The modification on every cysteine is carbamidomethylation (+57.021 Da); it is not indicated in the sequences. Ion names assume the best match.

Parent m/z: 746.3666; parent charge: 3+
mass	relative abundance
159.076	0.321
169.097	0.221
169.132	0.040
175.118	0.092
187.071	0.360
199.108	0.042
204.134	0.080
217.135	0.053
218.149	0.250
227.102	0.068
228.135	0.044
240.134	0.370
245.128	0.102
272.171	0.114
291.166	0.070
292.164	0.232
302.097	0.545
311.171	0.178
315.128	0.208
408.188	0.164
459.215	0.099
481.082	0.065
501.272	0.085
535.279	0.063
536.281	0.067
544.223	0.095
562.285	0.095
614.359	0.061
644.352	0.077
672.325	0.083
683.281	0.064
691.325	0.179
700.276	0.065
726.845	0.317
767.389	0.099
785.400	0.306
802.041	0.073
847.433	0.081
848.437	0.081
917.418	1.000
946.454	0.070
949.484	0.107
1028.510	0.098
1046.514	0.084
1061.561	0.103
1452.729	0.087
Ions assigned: y2+ +AK = 218.149; y6+ = 562.285; y7+ +E = 691.325; y9+ +PE = 917.418; y9++ = 459.215; y13++ = 726.845; y15++ +KL = 847.433; b2+ +DA = 187.071; b3+ +D = 302.097; b5+ +LE = 544.223; b6+ +K = 672.325; b7+ +L = 785.400; b7-H2O+ = 767.389; a2+ = 159.076; int. PE-CO = 199.108; int. PF-CO = 217.135; int. PE = 227.102; int. PF = 245.128; int. YK = 292.164; int. PFY = 408.188; int. PFYK = 536.281
Candidate sequences:
  DADLEKLPFYKPEEGSAEAK (fairly high, 90%)
Modifications: none | Explained intensity: 64% | Backbone bonds with an ion: 9 of 19 | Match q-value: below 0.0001 | Neutral mass: 2236.078 Da

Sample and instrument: The sample analysed here came from Pseudomonas aeruginosa PAO1. Proteomic study of how zinc availability affects Pseudomonas aeruginosa, comparing cultures grown in M9 minimal medium with or without 14.2 µM added Zn2+. Strain MPAO1 and a cntM knockout unable to make the zinc-complexing metabolite pseudopaline were used, with biological triplicates analysed by both DDA and DIA. Conditions of this sample: material: cells; medium: M9 minimal medium; time: 16 h (mid-log phase). The sample was digested using trypsin. For these measurements the instrument was Q Exactive.